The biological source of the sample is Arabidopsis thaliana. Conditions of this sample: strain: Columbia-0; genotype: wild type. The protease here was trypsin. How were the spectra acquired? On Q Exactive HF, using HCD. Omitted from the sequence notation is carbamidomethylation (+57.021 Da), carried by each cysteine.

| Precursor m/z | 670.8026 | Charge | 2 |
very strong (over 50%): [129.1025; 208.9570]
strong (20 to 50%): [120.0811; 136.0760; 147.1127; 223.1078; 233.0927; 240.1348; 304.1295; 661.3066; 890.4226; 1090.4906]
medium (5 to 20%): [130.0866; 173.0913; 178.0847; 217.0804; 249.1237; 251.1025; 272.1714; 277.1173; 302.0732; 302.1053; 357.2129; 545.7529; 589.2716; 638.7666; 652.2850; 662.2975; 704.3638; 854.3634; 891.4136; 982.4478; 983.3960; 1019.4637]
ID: YSAEGENEDAKK
Estimated probability: 0.99
Competing matches: none
Calculated mass: 1339.5892 Da
Precursor mass error: +1.1 ppm
Backbone bonds with an ion: 6 of 11
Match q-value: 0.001
Order not shown by the fragments: G5-E6, N7-K11
Ions assigned: 129.1025: y1-18 | 890.4226: y8 | 136.0760: imm. Y | 233.0927: b2-18 | 223.1078: a2 | 147.1127: y1 | 304.1295: b3-18 | 1090.4906: y10 | 545.7529: y10^2 | 589.2716: y11^2 | 1019.4637: y9 | 130.0866: y1-17 | 251.1025: b2 | 704.3638: y6